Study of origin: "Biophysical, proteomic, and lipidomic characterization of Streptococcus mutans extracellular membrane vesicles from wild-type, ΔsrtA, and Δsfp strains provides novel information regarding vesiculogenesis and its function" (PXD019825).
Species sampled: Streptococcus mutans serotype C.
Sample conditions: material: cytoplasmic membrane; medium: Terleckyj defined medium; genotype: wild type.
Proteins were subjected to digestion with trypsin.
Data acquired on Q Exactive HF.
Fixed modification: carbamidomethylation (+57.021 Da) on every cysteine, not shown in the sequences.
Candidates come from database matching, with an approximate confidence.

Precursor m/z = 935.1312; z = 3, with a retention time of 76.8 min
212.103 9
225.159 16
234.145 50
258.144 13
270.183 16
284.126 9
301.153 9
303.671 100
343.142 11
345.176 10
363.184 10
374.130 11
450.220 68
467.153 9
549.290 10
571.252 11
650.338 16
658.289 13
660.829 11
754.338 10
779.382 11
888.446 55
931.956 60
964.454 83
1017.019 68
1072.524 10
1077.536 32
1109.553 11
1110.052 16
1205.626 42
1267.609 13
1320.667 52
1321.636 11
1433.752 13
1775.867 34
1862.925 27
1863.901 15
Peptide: VAVSDNGQGISPNMIDKLGQETVSESK
ID confidence: near certain
Other possibilities: none found
Formula: C116H195N33O45S
Monoisotopic mass: 2802.3706 Da
Precursor error: +0.4 ppm
Bonds covered: 16 of 26
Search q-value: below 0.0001
Protein's organism: Streptococcus mutans
Observed mass: 2802.372 Da
Order not shown by the fragments: V1-V3, S4-N6, G7-Q8, G9-I10, P12-M14, G19-Q20, S26-K27
Assignments:
* 212.103 = int PN
* 234.145 = y2
* 258.144 = int AVS
* 270.183 = b3
* 343.142 = int PNM
* 345.176 = y3-H2O
* 363.184 = y3
* 374.130 = int SDNG
* 450.220 = y4
* 549.290 = y5
* 571.252 = int PNMID
* 650.338 = y6
* 660.829 = y12 2+
* 754.338 = b8-NH3
* 779.382 = y7
* 888.446 = y16 2+
* 931.956 = y17 2+
* 964.454 = y9
* 1017.019 = y19 2+
* 1072.524 = y20-NH3 2+
* 1077.536 = y10
* 1109.553 = y21 2+
* 1110.052 = y21 2+ M+1
* 1205.626 = y11
* 1267.609 = y24 2+
* 1320.667 = y12
* 1433.752 = y13
* 1775.867 = y16
* 1862.925 = y17